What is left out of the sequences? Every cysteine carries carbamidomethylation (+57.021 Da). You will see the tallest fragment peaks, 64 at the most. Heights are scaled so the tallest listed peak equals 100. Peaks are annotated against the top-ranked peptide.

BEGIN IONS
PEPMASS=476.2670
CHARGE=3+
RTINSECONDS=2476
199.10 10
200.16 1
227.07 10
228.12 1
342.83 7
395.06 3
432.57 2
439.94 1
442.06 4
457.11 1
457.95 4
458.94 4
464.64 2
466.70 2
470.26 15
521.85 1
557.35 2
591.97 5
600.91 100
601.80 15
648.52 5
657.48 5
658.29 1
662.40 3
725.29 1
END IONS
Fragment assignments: y6(2+) at 342.83, y8(2+) +ED at 464.64, y11(2+) +SAN at 600.91, y12(2+) +L at 657.48, b2 +LL at 227.07, y11-H2O(2+) at 591.97, y12-H2O(2+) at 648.52, a2 at 199.10, precursor-H2O(3+) at 470.26
Suggested sequence: LLSANEDVKPVNK - almost certain, 99%
Mods: none; Cleavages seen: 4 of 12; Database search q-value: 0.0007

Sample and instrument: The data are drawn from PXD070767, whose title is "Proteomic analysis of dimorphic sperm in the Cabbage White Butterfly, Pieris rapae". Sample origin: Pieris rapae rapae. Sample conditions: health: wild-caught adult male. Digestion of the proteins employed trypsin. Acquired on Orbitrap Fusion Lumos with CID. Expect fragment mass errors of up to 0.5 m/z.